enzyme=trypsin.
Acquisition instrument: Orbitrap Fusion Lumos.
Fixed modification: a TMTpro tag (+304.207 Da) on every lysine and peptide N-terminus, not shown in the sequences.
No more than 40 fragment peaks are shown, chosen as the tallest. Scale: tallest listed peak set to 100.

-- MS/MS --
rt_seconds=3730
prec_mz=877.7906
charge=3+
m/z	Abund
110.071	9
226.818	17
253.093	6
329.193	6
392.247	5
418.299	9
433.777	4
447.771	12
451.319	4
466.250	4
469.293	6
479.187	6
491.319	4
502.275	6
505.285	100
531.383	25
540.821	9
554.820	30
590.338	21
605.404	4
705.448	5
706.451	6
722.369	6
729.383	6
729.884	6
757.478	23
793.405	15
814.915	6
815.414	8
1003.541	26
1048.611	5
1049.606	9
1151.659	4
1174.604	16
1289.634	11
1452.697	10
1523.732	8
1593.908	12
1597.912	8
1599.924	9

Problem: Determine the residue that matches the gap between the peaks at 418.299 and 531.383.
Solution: With a residue mass of 113.084, leucine or isoleucine (L/I) matches the gap of 113.084.

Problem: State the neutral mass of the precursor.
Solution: 2630.350 Da, which is the difference m/z − 1.00728 multiplied by 3.

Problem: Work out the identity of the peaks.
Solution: 329.193 y3 | 466.250 y4 | 722.369 y6 | 793.405 y7 | 1003.541 y9 | 502.275 y9²⁺ | 1174.604 y11 | 1289.634 y12 | 1452.697 y13 | 1523.732 y14 | 418.299 b1 | 531.383 b2 | 757.478 b4 | 447.771 b5²⁺ | 505.285 b6²⁺ | 554.820 b7²⁺ | 590.338 b8²⁺ | 729.383 b10²⁺ | 814.915 b12²⁺ | 253.093 internal HD | 479.187 internal PEHD | 110.071 imm H | 729.884 b10²⁺ 13C | 815.414 b12²⁺ 13C

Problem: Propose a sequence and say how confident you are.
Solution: LLPEHDVAYDGNPLAQQHGPR 99%